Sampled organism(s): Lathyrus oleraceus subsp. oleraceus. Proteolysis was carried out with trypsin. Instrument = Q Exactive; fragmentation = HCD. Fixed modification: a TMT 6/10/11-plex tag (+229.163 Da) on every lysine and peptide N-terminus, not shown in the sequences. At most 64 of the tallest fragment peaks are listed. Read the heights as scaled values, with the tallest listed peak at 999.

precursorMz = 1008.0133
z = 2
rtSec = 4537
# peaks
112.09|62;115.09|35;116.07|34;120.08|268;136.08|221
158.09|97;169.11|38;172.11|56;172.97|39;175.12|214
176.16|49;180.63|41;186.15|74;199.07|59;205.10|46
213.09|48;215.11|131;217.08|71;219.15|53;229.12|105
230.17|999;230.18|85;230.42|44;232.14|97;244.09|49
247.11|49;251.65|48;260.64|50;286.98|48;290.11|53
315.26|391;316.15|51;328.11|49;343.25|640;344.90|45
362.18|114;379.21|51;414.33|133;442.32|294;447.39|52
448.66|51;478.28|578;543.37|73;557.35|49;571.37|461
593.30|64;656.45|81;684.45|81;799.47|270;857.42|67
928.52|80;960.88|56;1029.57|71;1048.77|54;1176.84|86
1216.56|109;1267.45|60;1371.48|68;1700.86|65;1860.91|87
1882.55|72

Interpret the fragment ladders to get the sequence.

The 2+ precursor ion, m/z 1008.0133, has neutral mass 2014.012 Da.

Series: y; read from: C-terminus; start: water plus a proton (19.018):
y1 175.12: +156.10 = R
y2 232.14: +57.02 = G
y3 379.21: +147.07 = F
y4 478.28: +99.07 = V
y5 593.30: +115.02 = D
y7 857.42: +264.12 = a gap that could be T + Y
From the last y ion to the whole peptide (MH+): 1157.60 = a gap, not read here

b ladder, starting at 1.007 for a proton, read from the N-terminus:
b1 343.25: +342.24 = L/I with the terminal +229.16
b2 442.32: +99.07 = V
b3 571.37: +129.05 = E
b4 684.45: +113.08 = L/I
b5 799.47: +115.02 = D
b6 928.52: +129.05 = E
b7 1029.57: +101.05 = T

Across the two ladders, b 1029.57 to the complement of y 857.42: 129.04 = E

Putting the steps together: LVELDETE<gap 264.12>DVFGR. This is not a full sequence. I and L are not distinguished.

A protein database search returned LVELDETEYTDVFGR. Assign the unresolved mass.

YT accounts for the 264.12 gap (calc. 264.111).
Total: 2014.010 Da calculated, 2014.012 Da from the precursor.

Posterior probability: 0.99
Annotation:
  175.12 y1
  232.14 y2
  379.21 y3
  478.28 y4
  593.30 y5
  857.42 y7
  343.25 b1
  442.32 b2
  571.37 b3
  684.45 b4
  799.47 b5
  928.52 b6
  1029.57 b7
  158.09 y1-17
  215.11 y2-17
  362.18 y3-17
  315.26 a1
  414.33 a2
  543.37 a3
  656.45 a4
  199.07 int TD-18
  205.10 int FG
  217.08 int TD
  229.12 int VE
  316.15 int TDV
  112.09 imm(R-17)
  120.08 imm(F)
  136.08 imm(Y)
  230.17 tag ion